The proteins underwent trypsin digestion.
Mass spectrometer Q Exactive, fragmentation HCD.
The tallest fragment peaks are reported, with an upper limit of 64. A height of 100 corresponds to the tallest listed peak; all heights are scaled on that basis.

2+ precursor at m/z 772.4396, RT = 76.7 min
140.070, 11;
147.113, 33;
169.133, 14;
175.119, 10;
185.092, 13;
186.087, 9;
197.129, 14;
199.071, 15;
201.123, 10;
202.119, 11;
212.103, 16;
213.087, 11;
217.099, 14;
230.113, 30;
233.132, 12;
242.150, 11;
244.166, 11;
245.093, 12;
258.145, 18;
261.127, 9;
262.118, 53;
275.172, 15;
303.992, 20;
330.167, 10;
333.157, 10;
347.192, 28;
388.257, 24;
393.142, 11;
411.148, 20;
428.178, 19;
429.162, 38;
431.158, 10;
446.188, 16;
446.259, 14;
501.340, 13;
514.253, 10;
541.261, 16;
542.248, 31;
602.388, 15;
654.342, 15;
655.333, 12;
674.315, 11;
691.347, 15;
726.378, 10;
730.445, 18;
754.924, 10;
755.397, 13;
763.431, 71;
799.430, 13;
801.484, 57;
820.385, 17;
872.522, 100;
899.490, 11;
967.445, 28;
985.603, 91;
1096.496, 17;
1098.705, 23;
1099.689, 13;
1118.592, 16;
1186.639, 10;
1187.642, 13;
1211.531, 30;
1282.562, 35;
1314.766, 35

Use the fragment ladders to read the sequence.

The precursor ion (m/z 772.4396, charge 2+) has a neutral mass of 1542.865 Da.

y-ion ladder, read starting at the C-terminus, from H2O plus a proton (19.018):
y1 147.113: +128.095 = K
y2 275.172: +128.059 = Q
y3 388.257: +113.085 = L/I
y4 501.340: +113.083 = L/I
y5 602.388: +101.048 = T
y6 730.445: +128.057 = Q
y7 801.484: +71.039 = A
y8 872.522: +71.038 = A
y9 985.603: +113.081 = L/I
y? 1314.766: +329.163 = an unread stretch
What remains between the final y ion and the whole peptide (MH+)? 229.11 = perhaps Q + T (order unknown)

b series, read from the N-terminus, beginning at a proton (1.007):
b2 230.113: +229.106 = perhaps Q + T (order unknown)
b4 446.188: +216.075 = perhaps D + T, or E + S (order unknown)

Across the two ladders, b 446.188 to the complement of y 985.603: 113.09 = L/I

These singly charged ions give only part of the sequence: [229.106][216.075]LLAAQTLLQK. Leu and Ile weigh the same, so both are written L.

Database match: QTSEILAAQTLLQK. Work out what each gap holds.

The gap of 229.106 is QT, calculated 229.106.
The gap of 216.075 is SE, calculated 216.075.
Whole peptide: calculated 1542.862 Da, measured 1542.865.

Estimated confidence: 0.99
Peak assignments:
y1: 147.113
y2: 275.172
y3: 388.257
y4: 501.340
y5: 602.388
y6: 730.445
y7: 801.484
y8: 872.522
y9: 985.603
y12: 1314.766
b2: 230.113
b4: 446.188
y2-NH3: 258.145
b2-H2O: 212.103
b2-NH3: 213.087
b4-H2O: 428.178
b4-NH3: 429.162
b5-H2O: 541.261
b5-NH3: 542.248
b6-H2O: 654.342
b6-NH3: 655.333
a2: 202.119
precursor-H2O^2: 763.431
int LQ: 242.150
int SEI: 330.167
Apparently also in the isolation window: FNADEFENMVAEK (2+, m/z 772.34): b2 262.118, b3 333.157, y3 347.192, y4 446.259, y6 691.347, y7 820.385, y9 1096.496, y10 1211.531, y11 1282.562